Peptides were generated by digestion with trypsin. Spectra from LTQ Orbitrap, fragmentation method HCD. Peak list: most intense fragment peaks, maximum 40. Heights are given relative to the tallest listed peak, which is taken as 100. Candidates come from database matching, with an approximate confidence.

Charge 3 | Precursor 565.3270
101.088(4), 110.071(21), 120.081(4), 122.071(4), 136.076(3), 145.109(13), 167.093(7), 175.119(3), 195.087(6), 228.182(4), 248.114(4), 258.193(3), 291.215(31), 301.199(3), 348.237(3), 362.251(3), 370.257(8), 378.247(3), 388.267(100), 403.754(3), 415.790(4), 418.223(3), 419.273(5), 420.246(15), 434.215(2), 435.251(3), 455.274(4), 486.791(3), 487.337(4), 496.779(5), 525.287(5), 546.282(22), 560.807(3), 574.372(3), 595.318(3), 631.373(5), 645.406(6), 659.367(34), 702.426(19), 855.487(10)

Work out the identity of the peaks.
[(110.071, "immonium H"), (145.109, "whole tag"), (167.093, "int HG-CO"), (195.087, "int HG"), (258.193, "b1+"), (291.215, "y1+"), (370.257, "y2-H2O+"), (388.267, "y2+"), (418.223, "b2+"), (420.246, "y7++"), (487.337, "y3+"), (496.779, "b7++"), (525.287, "b8++"), (546.282, "b3+"), (560.807, "b9++"), (574.372, "y4+"), (595.318, "b10-H2O++"), (631.373, "a4+"), (645.406, "y5+"), (659.367, "b4+"), (702.426, "y6+"), (855.487, "b6+")]

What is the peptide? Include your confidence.
(itraq4)-LC(cam)QIPVHGASVPK(itraq4), 99%